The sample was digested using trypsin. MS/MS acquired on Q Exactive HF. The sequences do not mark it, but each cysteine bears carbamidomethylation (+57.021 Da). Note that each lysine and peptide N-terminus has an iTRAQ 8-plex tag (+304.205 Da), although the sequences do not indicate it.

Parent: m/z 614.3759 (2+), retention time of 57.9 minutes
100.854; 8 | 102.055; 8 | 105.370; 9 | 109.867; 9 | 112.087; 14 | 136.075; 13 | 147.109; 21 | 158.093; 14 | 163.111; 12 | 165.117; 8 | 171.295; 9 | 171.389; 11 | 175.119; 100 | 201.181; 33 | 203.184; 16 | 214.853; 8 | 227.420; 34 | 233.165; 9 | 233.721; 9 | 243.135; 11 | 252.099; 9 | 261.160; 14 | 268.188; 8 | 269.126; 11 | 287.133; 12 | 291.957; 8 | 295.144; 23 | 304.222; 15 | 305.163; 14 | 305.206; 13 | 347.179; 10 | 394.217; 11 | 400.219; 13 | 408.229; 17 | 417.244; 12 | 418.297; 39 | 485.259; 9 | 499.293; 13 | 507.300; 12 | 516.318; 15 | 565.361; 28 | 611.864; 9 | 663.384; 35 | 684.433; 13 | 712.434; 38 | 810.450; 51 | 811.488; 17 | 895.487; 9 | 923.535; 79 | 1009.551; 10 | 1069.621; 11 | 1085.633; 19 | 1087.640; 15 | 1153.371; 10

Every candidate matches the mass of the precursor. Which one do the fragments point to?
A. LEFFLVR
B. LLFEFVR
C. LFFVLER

C
b and y ions with a match: 3 for A, 3 for B and 9 for C.

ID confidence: 0.98
Fragment matches:
175.119 → y1
417.244 → y3
516.318 → y4
663.384 → y5
810.450 → y6
418.297 → b1
565.361 → b2
712.434 → b3
811.488 → b4
158.093 → y1-NH3
287.133 → y2-NH3
400.219 → y3-NH3
499.293 → y4-NH3
684.433 → a3
243.135 → internal-LE
295.144 → internal-FF
507.300 → internal-FFVL
102.055 → imm. E
112.087 → imm. R-NH3